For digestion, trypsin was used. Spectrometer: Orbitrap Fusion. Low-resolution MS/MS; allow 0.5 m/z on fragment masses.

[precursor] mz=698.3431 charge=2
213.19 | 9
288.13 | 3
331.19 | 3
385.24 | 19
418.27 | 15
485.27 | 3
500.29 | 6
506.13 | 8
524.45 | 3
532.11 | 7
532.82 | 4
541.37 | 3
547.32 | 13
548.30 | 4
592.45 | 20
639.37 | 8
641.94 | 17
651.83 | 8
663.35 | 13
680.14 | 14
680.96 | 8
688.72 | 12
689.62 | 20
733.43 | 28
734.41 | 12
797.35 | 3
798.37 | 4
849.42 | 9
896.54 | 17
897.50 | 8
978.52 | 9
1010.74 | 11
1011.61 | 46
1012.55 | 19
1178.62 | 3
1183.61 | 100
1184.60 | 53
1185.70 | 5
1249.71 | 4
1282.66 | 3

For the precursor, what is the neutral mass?
Neutral mass = 2 × (m/z − 1.00728) = 1394.672 Da.

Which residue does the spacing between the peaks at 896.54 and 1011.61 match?
With a residue mass of 115.03, aspartate (D) matches the gap of 115.07.

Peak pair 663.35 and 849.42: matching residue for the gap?
Observed 186.07, residue mass 186.08, matched to tryptophan (W).

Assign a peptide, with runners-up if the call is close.
IVD[Carbamidomethyl]DYWESLAK
Match probability: 90%

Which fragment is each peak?
b2	213.19
y3	331.19
b3	385.24
y4	418.27
b4	500.29
y8++	506.13
y5	547.32
y5 iso1	548.30
y9++	592.45
y10++	641.94
b5	663.35
p-H2O++	689.62
y6	733.43
y6 iso1	734.41
b6	849.42
y7	896.54
y7 iso1	897.50
b7	978.52
y8	1011.61
y8 iso1	1012.55
b9	1178.62
y9	1183.61
y9 iso1	1184.60
b10	1249.71
y10	1282.66